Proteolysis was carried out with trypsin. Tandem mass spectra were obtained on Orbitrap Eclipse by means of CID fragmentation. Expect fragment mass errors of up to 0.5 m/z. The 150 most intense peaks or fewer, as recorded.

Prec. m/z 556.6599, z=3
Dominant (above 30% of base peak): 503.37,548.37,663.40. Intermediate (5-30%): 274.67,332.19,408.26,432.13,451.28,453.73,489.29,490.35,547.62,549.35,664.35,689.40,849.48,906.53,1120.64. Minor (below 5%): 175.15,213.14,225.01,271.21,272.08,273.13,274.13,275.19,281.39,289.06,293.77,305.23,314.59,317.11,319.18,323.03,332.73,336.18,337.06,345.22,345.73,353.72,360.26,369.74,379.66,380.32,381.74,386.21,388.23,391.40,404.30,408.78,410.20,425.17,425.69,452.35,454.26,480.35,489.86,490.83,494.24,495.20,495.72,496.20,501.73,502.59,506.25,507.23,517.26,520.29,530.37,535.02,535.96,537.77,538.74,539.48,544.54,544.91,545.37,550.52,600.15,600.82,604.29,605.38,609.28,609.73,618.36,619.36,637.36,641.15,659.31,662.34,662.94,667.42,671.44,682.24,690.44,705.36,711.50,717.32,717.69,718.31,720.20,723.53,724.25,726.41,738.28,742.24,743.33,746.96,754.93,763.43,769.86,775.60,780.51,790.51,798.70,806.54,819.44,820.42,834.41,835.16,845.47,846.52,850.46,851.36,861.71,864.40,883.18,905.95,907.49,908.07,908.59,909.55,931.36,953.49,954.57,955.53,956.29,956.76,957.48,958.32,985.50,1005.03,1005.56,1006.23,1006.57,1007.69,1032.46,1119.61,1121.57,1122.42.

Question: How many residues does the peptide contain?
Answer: The peptide has 10 residues.

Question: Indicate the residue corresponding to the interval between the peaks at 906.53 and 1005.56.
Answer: With a residue mass of 99.07, valine (V) matches the gap of 99.03.

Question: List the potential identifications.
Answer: (+304.21)-VLTAC(+57.02)GVDPK(+304.21)
Posterior probability: 0.99
Also possible: none close

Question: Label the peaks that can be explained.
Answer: 274.67 is y_2 2+, 332.19 is y_3 2+, 404.30 is b_1, 410.20 is y_5 2+, 425.17 is b_5 2+, 451.28 is y_1, 452.35 is y_1 iso1, 453.73 is b_6 2+, 489.29 is a_2, 503.37 is b_7 2+, 548.37 is y_2, 549.35 is y_2 iso1, 618.36 is b_3, 619.36 is b_3 iso1, 663.40 is y_3, 664.35 is y_3 iso1, 689.40 is b_4, 690.44 is b_4 iso1, 849.48 is b_5, 850.46 is b_5 iso1, 906.53 is b_6, 907.49 is b_6 iso1, 1005.56 is b_7, 1120.64 is b_8, 1121.57 is b_8 iso1

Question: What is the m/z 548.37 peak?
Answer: mz=548.37; ion=y_2; description=the last 2 residues (PK), charge 1+

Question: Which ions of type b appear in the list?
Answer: b1, b3, b4, b5, b6, b7 and b8.